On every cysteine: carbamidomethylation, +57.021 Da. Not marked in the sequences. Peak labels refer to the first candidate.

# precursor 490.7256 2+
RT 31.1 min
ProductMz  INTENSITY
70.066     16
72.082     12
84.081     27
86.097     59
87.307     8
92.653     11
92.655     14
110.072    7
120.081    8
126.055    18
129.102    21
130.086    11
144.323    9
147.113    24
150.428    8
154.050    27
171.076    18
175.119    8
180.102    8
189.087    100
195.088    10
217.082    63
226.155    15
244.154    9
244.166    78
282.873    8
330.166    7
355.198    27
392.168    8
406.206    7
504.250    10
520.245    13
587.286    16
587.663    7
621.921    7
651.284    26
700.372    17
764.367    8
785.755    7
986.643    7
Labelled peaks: 147.113: y1 +K; 244.166: y2 +P; 520.245: y4 +M[+15.9949]E; 651.284: y5 +M; 764.367: y6 +L; 217.082: b2 +SE; 330.166: b3 +L; 129.102: y1-H2O; 130.086: y1-NH3; 226.155: y2-H2O; 355.198: y3-H2O; 587.286: y5-CH4SO; 700.372: y6-CH4SO; 189.087: a2; 392.168: int(LMM[+15.9949]); 70.066: Imm-P; 84.081: Imm-K-NH3; 86.097: Imm-L/I
Proposed sequence: SELMM[+15.9949]EPK, possible; SELM[+15.9949]MEPK, possible
Protein: EF-hand domain-containing protein (A0A671W847) | Organism: Sparus aurata | Measured neutral mass: 979.437 Da

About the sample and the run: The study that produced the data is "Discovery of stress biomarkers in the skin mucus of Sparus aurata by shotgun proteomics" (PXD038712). Taxon: Sparus aurata. Experimental condition: material: skin mucus; treatment: hypoxia. The protease here was trypsin. MS used: Q Exactive.